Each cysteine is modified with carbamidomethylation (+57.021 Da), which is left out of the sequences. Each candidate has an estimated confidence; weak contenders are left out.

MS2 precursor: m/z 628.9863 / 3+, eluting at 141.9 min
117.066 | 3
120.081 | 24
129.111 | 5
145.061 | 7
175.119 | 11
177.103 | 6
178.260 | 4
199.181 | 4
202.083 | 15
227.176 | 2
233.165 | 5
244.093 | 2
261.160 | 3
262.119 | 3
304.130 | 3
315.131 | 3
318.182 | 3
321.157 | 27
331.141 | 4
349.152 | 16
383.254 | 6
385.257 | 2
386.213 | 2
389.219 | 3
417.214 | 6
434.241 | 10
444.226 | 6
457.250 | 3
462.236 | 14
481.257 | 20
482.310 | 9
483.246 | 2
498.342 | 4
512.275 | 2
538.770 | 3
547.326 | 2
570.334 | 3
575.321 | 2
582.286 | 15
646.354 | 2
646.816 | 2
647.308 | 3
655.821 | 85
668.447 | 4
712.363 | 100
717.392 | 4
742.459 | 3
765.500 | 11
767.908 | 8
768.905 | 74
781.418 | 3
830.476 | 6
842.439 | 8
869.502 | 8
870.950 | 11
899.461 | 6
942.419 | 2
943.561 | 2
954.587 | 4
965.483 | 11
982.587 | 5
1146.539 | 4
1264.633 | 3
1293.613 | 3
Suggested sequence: SGGFLIFSDYCRPPIR (99%)
PTMs: only the fixed ones | Calculated monoisotopic mass: 1883.9352 Da | Mass error: +1.0 ppm | Cleavages seen: 12 of 15 | From protein: Transketolase (tkt, Q2K4I5) | Protein positions: 418-433 | Neutral mass: 1883.937 Da
Annotation:
117.066 | 3 (a2)
120.081 | 24 (imm(F))
129.111 | 5 (?)
145.061 | 7 (b2)
175.119 | 11 (y1)
177.103 | 6 (?)
178.260 | 4 (?)
199.181 | 4 (int(LI-28))
202.083 | 15 (b3)
227.176 | 2 (int(LI))
233.165 | 5 (int(FL-28))
244.093 | 2 (?)
261.160 | 3 (int(FL))
262.119 | 3 (int(GGF))
304.130 | 3 (?)
315.131 | 3 (?)
318.182 | 3 (int(GFL))
321.157 | 27 (a4)
331.141 | 4 (b4-18)
349.152 | 16 (b4)
383.254 | 6 (?)
385.257 | 2 (y3)
386.213 | 2 (?)
389.219 | 3 (?)
417.214 | 6 (?)
434.241 | 10 (a5)
444.226 | 6 (b5-18)
457.250 | 3 (?)
462.236 | 14 (b5)
481.257 | 20 (y7^2)
482.310 | 9 (y4)
483.246 | 2 (?)
498.342 | 4 (?)
512.275 | 2 (?)
538.770 | 3 (y8^2)
547.326 | 2 (a6)
570.334 | 3 (?)
575.321 | 2 (b6)
582.286 | 15 (y9^2)
646.354 | 2 (?)
646.816 | 2 (y10-18^2)
647.308 | 3 (y10-17^2)
655.821 | 85 (y10^2)
668.447 | 4 (?)
712.363 | 100 (y11^2)
717.392 | 4 (?)
742.459 | 3 (?)
765.500 | 11 (?)
767.908 | 8 (?)
768.905 | 74 (y12^2)
781.418 | 3 (y6-17)
830.476 | 6 (?)
842.439 | 8 (y13^2)
869.502 | 8 (?)
870.950 | 11 (y14^2)
899.461 | 6 (y15^2)
942.419 | 2 (?)
943.561 | 2 (?)
954.587 | 4 (?)
965.483 | 11 (?)
982.587 | 5 (?)
1146.539 | 4 (y9-17)
1264.633 | 3 (?)
1293.613 | 3 (y10-17)

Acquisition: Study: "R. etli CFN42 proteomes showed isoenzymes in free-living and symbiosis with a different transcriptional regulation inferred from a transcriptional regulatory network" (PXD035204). The sample material stems from Rhizobium etli CFN 42. The sample: strain: CFN42; material: free-living cells; setting: free-living culture; time: 6 h growth; medium: minimal medium with ammonium chloride and succinate. The peptides result from digestion with trypsin. Spectra from LTQ, fragmentation method HCD.